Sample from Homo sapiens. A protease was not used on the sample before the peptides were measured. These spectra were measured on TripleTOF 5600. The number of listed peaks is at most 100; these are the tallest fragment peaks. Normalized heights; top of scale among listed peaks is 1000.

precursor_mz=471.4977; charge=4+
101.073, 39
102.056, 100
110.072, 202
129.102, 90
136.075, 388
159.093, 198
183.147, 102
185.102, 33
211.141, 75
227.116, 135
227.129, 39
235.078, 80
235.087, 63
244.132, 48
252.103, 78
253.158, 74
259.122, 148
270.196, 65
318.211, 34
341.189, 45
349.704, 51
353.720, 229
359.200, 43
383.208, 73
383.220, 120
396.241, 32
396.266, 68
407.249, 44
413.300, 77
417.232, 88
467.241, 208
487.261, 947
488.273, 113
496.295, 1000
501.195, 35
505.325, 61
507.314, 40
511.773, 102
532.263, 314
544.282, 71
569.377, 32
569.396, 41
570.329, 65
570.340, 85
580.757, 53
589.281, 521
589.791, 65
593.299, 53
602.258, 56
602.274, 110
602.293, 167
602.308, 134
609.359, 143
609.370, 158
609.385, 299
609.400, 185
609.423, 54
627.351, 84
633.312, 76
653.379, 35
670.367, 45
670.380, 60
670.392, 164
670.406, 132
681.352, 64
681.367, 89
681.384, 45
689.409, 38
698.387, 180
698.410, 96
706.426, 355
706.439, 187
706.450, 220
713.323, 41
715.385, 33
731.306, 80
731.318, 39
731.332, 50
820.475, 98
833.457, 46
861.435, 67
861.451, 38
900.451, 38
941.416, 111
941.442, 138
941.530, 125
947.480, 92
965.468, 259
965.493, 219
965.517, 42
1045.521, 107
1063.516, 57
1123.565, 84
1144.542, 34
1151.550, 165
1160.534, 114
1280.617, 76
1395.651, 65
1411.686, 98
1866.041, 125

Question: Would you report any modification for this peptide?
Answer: Negative.

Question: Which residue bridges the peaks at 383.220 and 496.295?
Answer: Difference 113.075, in line with leucine or isoleucine (L/I) (residue mass 113.084).

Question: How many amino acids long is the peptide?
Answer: 17 residues long.

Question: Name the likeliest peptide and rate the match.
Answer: KRGVEGAYSDNPIIRHA [very strong]

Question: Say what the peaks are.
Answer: 227.116: y2, 383.220: y3, 496.295: y4, 609.385: y5, 706.439: y6, 353.720: y6++, 820.475: y7, 511.773: y9++, 593.299: y10++, 570.340: b5, 627.351: b6, 698.387: b7, 349.704: b7++, 861.451: b8, 1063.516: b10, 532.263: b10++, 589.281: b11++, 689.409: y6-NH3, 713.323: y13-NH3++, 609.359: b6-H2O, 681.367: b7-NH3, 341.189: b7-NH3++, 1045.521: b10-H2O, 1160.534: b11-NH3, 580.757: b11-NH3++, 670.406: a7, 833.457: a8, 467.241: precursor-NH3++++, 183.147: internal-PI-CO, 211.141: internal-PI, 270.196: internal-IR, 407.249: internal-IRH, 102.056: imm. E, 110.072: imm. H, 136.075: imm. Y, 589.791: b11++ iso1

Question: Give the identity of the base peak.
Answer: Peak at m/z 496.295, assigned y4: the last 4 residues (IRHA), charge 1+.